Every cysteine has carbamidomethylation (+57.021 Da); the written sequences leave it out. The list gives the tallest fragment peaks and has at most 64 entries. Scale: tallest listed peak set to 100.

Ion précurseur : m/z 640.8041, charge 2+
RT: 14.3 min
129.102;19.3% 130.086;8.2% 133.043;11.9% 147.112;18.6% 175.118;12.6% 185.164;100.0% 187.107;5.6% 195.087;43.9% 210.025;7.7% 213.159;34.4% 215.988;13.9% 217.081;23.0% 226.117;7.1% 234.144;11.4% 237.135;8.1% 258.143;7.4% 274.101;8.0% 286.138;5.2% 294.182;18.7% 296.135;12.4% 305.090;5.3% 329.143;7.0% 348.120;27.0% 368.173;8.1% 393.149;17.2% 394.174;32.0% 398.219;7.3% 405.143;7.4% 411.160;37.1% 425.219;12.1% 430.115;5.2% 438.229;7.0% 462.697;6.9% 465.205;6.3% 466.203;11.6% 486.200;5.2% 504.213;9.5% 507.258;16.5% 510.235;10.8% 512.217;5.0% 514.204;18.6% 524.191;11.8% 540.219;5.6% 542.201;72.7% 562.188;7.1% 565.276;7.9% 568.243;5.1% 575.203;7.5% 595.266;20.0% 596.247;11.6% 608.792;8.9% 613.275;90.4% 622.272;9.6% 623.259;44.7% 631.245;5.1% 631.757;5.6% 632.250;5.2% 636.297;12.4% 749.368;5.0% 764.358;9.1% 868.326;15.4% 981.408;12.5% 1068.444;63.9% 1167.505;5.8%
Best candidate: IVSGCQEICSK
Certainty: 99%
Modified residues: only the fixed ones | Bond coverage: 10 of 10 | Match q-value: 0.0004 | Source protein: 3-ketoacyl-CoA thiolase, mitochondrial (Acaa2, Q8BWT1) | Protein positions: 99-109 | Neutral mass: 1279.594 Da | Residues whose order the peaks leave open: none
Fragment matches: 129.102 y1-H2O | 130.086 y1-NH3 | 133.043 imm. C(cam) | 147.112 y1 | 185.164 a2 | 213.159 b2 | 234.144 y2 | 305.090 int. SGC | 394.174 y3 | 462.697 y7^2 | 507.258 y4 | 636.297 y5 | 764.358 y6 | 981.408 y8 | 1068.444 y9 | 1167.505 y10

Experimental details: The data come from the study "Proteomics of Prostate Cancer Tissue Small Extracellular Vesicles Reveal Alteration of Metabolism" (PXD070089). Biological source: Mus musculus. Sample details: material: prostate tissue small extracellular vesicles; extract: ultracentrifugation with iodixanol density cushion. Digestion: trypsin. Instrument and fragmentation method: Q Exactive HF, HCD.